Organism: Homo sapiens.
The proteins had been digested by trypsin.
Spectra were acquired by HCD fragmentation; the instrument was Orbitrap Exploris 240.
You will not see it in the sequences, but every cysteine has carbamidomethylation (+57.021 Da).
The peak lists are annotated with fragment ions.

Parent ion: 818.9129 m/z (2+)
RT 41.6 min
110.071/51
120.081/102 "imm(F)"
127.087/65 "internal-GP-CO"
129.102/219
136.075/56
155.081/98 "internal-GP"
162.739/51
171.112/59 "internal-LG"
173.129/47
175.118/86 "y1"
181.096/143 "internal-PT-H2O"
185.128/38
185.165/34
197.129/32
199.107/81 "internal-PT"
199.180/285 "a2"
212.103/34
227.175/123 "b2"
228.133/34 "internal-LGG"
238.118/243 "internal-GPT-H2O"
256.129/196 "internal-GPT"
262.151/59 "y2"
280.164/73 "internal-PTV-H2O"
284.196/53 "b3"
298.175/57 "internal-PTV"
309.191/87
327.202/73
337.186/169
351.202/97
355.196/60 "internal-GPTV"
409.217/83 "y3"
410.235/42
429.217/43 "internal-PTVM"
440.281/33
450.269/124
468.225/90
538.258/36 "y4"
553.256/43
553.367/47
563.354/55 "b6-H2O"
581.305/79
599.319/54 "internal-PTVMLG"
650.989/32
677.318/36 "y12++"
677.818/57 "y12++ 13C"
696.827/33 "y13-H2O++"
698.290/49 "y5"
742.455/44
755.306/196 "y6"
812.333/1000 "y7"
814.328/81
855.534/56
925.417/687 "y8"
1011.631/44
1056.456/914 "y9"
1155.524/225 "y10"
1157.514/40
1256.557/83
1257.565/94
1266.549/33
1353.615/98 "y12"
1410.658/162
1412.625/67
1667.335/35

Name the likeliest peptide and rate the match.
LLGPTVMLGGCEFSR (prob. 0.99)

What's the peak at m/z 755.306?
The peak at m/z 755.306 is the ion y6, which here means the last 6 residues (GCEFSR), charge 1+.